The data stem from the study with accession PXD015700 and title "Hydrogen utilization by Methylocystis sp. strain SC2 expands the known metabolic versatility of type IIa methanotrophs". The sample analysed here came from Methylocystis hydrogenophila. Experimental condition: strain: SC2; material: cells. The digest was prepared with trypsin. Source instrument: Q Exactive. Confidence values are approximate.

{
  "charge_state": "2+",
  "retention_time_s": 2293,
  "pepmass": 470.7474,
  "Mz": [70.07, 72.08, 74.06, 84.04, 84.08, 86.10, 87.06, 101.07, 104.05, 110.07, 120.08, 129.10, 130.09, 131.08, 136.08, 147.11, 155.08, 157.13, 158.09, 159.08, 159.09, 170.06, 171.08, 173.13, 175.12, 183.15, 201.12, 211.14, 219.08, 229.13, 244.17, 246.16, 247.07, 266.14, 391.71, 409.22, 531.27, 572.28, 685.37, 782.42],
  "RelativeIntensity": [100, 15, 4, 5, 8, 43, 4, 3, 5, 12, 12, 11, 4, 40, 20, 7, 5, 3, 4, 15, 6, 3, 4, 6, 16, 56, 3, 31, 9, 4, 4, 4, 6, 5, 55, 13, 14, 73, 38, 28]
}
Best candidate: SAPLYYAR
Reliability: 0.99
Intensity explained: 78%
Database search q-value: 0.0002
Precursor neutral mass: 939.480 Da
Fragment assignments:
- Imm-P, 70.07
- y4, 572.28
- internal PL-CO, 183.15
- y6(2+), 391.71
- Imm-L/I, 86.10
- a2, 131.08
- y5, 685.37
- internal PL, 211.14
- y6, 782.42
- Imm-Y, 136.08
- y1, 175.12
- b2, 159.08
- y3, 409.22
- y2, 246.16
- y2-NH3, 229.13
- y1-NH3, 158.09